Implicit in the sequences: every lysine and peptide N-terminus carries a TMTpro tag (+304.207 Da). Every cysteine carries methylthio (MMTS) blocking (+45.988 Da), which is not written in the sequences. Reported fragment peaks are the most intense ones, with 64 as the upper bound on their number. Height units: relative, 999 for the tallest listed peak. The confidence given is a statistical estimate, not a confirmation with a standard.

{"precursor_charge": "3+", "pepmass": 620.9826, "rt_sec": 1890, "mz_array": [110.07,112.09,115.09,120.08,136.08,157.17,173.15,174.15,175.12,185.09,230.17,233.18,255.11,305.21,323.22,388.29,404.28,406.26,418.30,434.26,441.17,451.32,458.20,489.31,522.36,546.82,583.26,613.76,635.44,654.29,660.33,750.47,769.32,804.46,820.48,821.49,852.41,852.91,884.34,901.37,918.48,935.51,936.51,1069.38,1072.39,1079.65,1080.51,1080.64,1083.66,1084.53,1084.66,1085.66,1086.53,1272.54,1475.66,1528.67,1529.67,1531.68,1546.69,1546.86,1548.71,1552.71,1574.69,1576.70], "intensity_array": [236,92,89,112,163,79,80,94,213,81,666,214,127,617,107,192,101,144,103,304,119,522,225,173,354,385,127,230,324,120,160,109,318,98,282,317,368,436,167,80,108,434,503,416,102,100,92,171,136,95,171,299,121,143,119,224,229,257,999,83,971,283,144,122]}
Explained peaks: immonium R-NH3 (112.09); cleaved tag (305.21); a1 (406.26); b1 (434.26); y1 (451.32); int. ADDR (458.20); y6++ (489.31); y2 (522.36); y7++ (546.82); b2 (583.26); b8++ (613.76); y3 (635.44); b3 (654.29); y4 (750.47); b4 (769.32); b5 (884.34)
Best candidate: ECADDRADLAK
Est. probability: 0.99
Competing matches: none found
PTMs: only the fixed ones
Precursor error: -5.7 ppm
Precursor neutral mass: 1859.926 Da
Cleavage: one end was not made by the enzyme
Order taken from the database: R6-A7

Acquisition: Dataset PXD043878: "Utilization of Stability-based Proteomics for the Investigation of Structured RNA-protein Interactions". In terms of species, the sample is from Homo sapiens. Digestion of the proteins employed trypsin. Fragment spectra were generated by HCD and measured on Orbitrap Exploris 480.